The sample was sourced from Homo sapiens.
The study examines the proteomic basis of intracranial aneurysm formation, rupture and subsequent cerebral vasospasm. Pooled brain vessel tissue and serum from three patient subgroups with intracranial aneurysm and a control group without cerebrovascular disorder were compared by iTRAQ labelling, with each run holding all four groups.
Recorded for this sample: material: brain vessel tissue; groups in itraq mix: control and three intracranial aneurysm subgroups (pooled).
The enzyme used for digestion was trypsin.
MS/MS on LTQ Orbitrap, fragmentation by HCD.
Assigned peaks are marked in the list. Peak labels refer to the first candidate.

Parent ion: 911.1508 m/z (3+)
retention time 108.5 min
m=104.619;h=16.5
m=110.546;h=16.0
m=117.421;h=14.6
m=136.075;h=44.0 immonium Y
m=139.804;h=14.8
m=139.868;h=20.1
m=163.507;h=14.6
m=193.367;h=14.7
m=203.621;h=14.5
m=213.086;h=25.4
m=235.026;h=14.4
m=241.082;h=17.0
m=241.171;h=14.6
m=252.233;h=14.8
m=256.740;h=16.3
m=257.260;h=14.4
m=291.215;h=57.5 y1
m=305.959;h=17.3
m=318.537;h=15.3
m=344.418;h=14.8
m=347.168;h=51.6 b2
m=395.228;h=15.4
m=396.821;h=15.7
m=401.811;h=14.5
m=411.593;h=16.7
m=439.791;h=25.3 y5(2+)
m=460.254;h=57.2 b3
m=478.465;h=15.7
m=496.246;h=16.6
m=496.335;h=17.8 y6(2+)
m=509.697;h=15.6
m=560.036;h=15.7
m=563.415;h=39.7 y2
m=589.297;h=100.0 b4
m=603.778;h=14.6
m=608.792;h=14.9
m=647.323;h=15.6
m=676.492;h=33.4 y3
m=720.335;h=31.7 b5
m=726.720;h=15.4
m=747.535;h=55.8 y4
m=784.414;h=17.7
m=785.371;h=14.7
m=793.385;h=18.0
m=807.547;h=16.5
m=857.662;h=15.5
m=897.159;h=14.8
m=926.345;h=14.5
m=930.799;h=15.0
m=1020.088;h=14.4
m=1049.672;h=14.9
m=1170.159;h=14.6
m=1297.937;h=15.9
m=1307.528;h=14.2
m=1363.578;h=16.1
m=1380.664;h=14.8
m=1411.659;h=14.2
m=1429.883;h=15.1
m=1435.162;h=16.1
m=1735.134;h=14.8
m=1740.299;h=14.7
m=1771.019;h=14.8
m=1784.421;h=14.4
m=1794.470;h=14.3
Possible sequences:
- [+144.1021]-SDLEMQYETLQEELMALK[+144.1021]K[+144.1021]: secure
Modified residues: an iTRAQ 4-plex tag on the N-terminus, an iTRAQ 4-plex tag on K18 and an iTRAQ 4-plex tag on K19
Calculated mass: 2730.4185 Da
Intensity explained: 38%
Cleavages seen: 10 of 18
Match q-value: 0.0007
Taxon: Homo sapiens
Precursor neutral mass: 2730.431 Da